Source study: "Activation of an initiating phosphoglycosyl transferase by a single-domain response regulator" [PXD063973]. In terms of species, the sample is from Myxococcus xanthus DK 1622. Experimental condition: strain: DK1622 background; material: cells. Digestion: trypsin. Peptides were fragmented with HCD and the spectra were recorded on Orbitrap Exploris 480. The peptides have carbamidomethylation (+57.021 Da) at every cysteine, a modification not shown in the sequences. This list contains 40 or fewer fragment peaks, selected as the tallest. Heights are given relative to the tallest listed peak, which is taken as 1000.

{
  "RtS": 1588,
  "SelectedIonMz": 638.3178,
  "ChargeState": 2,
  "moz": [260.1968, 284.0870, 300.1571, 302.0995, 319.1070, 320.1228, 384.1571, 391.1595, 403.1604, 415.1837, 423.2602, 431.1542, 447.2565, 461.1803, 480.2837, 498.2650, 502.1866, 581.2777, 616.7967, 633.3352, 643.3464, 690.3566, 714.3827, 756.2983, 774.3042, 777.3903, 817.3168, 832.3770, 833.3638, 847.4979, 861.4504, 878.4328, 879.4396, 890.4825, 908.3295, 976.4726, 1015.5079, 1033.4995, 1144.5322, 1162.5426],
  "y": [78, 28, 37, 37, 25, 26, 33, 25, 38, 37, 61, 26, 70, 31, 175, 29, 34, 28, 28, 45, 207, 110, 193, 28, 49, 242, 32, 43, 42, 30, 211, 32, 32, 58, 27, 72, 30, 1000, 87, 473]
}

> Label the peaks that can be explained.
y2 260.1968 | y3 423.2602 | y4 480.2837 | y5 643.3464 | y6 714.3827 | y7 861.4504 | y8 976.4726 | y9 1033.4995 | y10 1162.5426 | b3 300.1571 | b4 415.1837 | y10-H2O 1144.5322 | int EGD-H2O 284.0870 | int EGD 302.0995 | int GDF 320.1228 | int YGY 384.1571 | int GDFA 391.1595

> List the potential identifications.
- IEGDFAYGYLK [0.99]

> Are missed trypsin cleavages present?
No missed cleavages.

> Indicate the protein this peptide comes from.
Peptide chain release factor 2 (prfB, Q1D377), residues 181 to 191.